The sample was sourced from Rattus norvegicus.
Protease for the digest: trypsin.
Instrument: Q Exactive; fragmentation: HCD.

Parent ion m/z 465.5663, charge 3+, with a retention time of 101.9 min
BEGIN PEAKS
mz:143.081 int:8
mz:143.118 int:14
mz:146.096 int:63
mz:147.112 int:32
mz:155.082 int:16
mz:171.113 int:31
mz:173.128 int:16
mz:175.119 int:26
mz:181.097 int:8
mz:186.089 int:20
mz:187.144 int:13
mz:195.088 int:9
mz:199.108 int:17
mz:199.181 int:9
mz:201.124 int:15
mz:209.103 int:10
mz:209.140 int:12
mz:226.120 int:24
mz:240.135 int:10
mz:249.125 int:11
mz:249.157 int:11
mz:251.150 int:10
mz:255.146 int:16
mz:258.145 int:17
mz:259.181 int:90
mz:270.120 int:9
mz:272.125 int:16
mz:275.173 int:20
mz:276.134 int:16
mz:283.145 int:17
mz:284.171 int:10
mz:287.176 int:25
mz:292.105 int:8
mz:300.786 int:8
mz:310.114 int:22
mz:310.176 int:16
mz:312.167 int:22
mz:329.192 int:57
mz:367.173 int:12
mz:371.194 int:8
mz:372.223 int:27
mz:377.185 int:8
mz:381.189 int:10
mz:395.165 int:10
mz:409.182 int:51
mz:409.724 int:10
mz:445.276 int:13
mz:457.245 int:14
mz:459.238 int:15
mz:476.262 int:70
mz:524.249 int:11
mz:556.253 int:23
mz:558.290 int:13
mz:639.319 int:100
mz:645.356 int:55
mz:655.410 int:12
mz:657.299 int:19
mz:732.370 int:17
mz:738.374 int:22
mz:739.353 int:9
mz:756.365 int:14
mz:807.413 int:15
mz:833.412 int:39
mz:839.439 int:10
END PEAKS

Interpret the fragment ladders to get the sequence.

Neutral precursor mass: 1393.677 Da, from m/z 465.5663 at charge 3+.

y series (read from the C-terminus; start 19.018, water plus a proton):
y1 175.119: +156.101 = R
y3 329.192: +154.073 = tentatively G + P, order unknown
y4 476.262: +147.070 = F
y5 639.319: +163.057 = Y
y7 839.439: +200.120 = tentatively L/I + S, or T + V, order unknown
From the last y ion to the intact peptide (MH+): 555.25 = an unresolved gap

b-ion ladder, read starting at the N-terminus, from a single proton (1.007):
b2 195.088: +194.081 = tentatively G + H, order unknown
b3 310.114: +115.026 = D
b4 409.182: +99.068 = V
b5 556.253: +147.071 = F
b6 657.299: +101.046 = T
b7 756.365: +99.066 = V

These steps get as far as (194.081 Da)DVFTVYF(154.073 Da)R, leaving the gaps open.

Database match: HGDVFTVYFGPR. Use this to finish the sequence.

194.081 Da is HG, whose residues add up to 194.080.
154.073 Da is GP, whose residues add up to 154.074.
Calculated mass 1393.678 Da; observed 1393.677 Da.

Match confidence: 99%
Assignments:
y_1: 175.119
y_3: 329.192
y_4: 476.262
y_5: 639.319
y_7: 839.439
b_2: 195.088
b_3: 310.114
b_4: 409.182
b_5: 556.253
b_6: 657.299
b_7: 756.365
y_2-NH3: 255.146
y_3-NH3: 312.167
y_4-NH3: 459.238
b_3-H2O: 292.105
a_4: 381.189
GDV internal: 272.125